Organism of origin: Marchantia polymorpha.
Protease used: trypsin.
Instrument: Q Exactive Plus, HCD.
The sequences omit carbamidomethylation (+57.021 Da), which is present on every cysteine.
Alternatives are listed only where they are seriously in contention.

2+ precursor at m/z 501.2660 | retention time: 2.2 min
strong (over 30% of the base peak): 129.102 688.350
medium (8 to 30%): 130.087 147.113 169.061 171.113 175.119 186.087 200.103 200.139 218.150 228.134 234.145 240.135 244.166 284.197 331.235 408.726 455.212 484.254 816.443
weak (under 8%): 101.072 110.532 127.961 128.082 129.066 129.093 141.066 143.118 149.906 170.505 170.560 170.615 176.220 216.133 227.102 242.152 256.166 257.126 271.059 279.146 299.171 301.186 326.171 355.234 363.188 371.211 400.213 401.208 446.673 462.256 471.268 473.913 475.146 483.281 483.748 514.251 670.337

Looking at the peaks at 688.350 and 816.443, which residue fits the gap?
The gap is 128.093, which matches lysine (K), residue mass 128.095.

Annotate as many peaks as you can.
y1-18 129.102
y6 688.350
y1 147.113
b2 186.087
y2 234.145
y7 816.443
y7^2 408.726
b2-17 169.061
int. PEVE 455.212
y1-17 130.087
y4 462.256
y3 363.188
y6-18 670.337
int. PEV 326.171
y7-17^2 400.213
imm(Q) 101.072
y2-18 216.133

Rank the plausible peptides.
GQKPEVESK
Reliability: 99%
Alternative assignments: n/a

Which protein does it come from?
tRNA ligase phosphodiesterase domain-containing protein (Mp_1g05970, A0AAF6AM02), residues 83 to 91 (not unique: other genes encoding it, 1).

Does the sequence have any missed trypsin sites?
There are none.

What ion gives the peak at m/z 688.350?
The signal at m/z 688.350 corresponds to y6, namely the last 6 residues (PEVESK), charge 1+.

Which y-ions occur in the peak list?
y1, y2, y3, y4, y6 and y7.